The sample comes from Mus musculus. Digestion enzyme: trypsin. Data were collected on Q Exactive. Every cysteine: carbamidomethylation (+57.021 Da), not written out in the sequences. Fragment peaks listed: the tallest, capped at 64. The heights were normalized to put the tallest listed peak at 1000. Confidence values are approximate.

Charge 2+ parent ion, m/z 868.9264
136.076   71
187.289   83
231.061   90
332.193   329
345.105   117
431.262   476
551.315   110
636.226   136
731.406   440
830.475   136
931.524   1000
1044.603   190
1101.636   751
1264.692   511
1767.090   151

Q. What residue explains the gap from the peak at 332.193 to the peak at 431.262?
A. The two peaks differ by 99.069; this matches valine (V), residue mass 99.068.

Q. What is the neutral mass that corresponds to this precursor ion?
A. That works out to 1735.838 Da: (m/z − 1.00728) × 2.

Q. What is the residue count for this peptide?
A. The peptide has 17 residues.

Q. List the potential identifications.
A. DDGGQYGITVSNVVGQK [0.99]

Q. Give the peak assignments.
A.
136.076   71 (Y immonium)
187.289   83 (?)
231.061   90 (b2)
332.193   329 (y3)
345.105   117 (b4)
431.262   476 (y4)
551.315   110 (y11++)
636.226   136 (b6)
731.406   440 (y7)
830.475   136 (y8)
931.524   1000 (y9)
1044.603   190 (y10)
1101.636   751 (y11)
1264.692   511 (y12)
1767.090   151 (?)